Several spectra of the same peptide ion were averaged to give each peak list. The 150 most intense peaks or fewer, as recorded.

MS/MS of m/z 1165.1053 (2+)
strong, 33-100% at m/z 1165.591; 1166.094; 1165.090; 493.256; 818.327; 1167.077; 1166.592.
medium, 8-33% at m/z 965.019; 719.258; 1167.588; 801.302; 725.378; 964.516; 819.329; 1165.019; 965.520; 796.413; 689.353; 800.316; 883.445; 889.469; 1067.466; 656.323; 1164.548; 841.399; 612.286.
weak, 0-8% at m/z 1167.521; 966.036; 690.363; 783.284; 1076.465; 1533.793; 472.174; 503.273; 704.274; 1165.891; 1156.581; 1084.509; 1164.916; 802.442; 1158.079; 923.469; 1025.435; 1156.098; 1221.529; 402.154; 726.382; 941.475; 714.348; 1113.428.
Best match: TDGQPLLASGGSSGVISIWNLEK - 0.90
Modifications: none
Chemical formula: C102H165N27O35
Cleavages seen: 10 of 22
Order not fixed by the main ion series: T1-Q4, P5-L6, G10-S12, S13-I16, N20-K23
Annotation: 503.273 y4 | 689.353 y5 | 802.442 y6 | 889.469 y7 | 1533.793 y15 | 964.516 y19^2 | 402.154 b4 | 612.286 b6 | 725.378 b7 | 796.413 b8 | 883.445 b9 | 1084.509 b12 | 1067.466 b12-NH3 | 1156.098 p-H2O^2 | 1156.581 p-NH3^2 | 1165.090 p^2 | 690.363 y5 13C | 726.382 b7 13C | 965.019 y19^2 13C | 965.520 y19^2 13C2 | 966.036 y19^2 13C3 | 1165.591 p^2 13C | 1166.094 p^2 13C2 | 1166.592 p^2 13C3

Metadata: The sample under study is from Zea mays. Spectra were acquired by CID fragmentation.